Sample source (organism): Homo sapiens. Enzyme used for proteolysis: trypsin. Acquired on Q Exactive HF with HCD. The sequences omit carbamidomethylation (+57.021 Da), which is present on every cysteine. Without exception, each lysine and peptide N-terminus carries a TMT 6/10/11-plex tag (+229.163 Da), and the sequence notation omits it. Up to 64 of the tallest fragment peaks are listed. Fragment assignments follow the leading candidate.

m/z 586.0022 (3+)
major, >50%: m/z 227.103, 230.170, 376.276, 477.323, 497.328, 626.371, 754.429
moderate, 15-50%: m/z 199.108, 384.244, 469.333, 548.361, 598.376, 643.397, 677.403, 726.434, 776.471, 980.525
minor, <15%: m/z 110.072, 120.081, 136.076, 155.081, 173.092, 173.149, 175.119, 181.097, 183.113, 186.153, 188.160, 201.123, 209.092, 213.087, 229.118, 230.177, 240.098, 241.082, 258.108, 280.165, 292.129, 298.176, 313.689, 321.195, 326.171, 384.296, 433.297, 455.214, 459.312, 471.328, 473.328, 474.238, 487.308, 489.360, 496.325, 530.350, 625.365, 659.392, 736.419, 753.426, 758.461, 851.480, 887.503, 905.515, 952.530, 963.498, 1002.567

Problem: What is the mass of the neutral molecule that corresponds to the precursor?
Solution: 1754.985 Da. Working: subtract the proton mass 1.00728 from the m/z, then multiply by 3.

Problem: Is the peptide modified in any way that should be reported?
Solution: No modification to report.

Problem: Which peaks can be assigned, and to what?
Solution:
y1 376.28
y2 477.32
y3 548.36
y4 677.40
y5 776.47
y6 905.52
y7 1002.57
b2 384.24
b3 497.33
b4 626.37
b5 754.43
b6 851.48
b7 980.53
y2-H2O 459.31
y3-H2O 530.35
y4-H2O 659.39
y5-H2O 758.46
y6-H2O 887.50
b5-H2O 736.42
b7-NH3 963.50
a3 469.33
a4 598.38
a5 726.43
a7 952.53
internal AT-H2O 155.08
internal AT 173.09
internal PE-CO 199.11
internal EV-CO 201.12
internal PE-H2O 209.09
internal PE 227.10
internal EV 229.12
internal EQ-H2O 240.10
internal EQ 258.11
internal PEV 326.17
internal PEVE 455.21
tag ion 230.17

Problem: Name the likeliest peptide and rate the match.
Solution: PGLEQPEVEATK
Confidence in the match: 0.99

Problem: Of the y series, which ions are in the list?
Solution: y1, y2, y3, y4, y5, y6 and y7.

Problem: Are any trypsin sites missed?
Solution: No.

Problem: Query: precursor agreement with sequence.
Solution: Theoretical m/z 586.0013; mass error +1.6 ppm.

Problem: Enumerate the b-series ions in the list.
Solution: b2, b3, b4, b5, b6 and b7.